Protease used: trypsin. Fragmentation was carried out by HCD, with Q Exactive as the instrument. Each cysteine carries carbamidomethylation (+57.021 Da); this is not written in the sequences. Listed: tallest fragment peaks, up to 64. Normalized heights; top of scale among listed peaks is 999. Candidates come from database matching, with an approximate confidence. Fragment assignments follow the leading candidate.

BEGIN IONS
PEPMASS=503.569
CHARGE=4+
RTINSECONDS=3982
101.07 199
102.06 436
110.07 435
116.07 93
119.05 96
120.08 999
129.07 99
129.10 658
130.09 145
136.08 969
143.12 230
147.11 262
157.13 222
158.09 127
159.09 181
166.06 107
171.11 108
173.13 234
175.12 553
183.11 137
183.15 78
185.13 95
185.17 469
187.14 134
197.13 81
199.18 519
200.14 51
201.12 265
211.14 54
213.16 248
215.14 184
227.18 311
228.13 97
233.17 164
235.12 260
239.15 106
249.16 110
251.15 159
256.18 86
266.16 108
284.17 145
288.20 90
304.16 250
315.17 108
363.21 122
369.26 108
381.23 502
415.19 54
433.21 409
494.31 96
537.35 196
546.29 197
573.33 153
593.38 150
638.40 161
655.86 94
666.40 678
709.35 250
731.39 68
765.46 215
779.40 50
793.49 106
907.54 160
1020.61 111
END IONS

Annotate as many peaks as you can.
102.06 = Imm-E, 110.07 = Imm-H, 129.10 = y1-H2O+, 130.09 = y1-NH3+, 147.11 = y1+, 239.15 = b2-NH3+, 256.18 = b2+, 266.16 = y2-H2O+, 284.17 = y2+, 315.17 = LNS internal, 363.21 = y3-H2O+, 369.26 = b3+, 381.23 = y3+, 494.31 = y4+, 537.35 = b5+, 593.38 = y5+, 666.40 = b6+, 765.46 = b7+, 793.49 = y7+, 907.54 = y8+, 1020.61 = y9+

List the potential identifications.
VRIPAEVLILNSIVLPHK
Estimated confidence: secure

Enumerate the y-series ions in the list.
y1, y2, y3, y4, y5, y7, y8 and y9.

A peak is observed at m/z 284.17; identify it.
The peak at m/z 284.17 is y2+: the last 2 residues (HK), charge 1+.

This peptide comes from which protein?
Mannose-1-phosphate guanylyltransferase regulatory subunit alpha (GMPPA, Q96IJ6, Homo sapiens), residues 391 to 408.

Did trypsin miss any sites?
1 in total, after R2.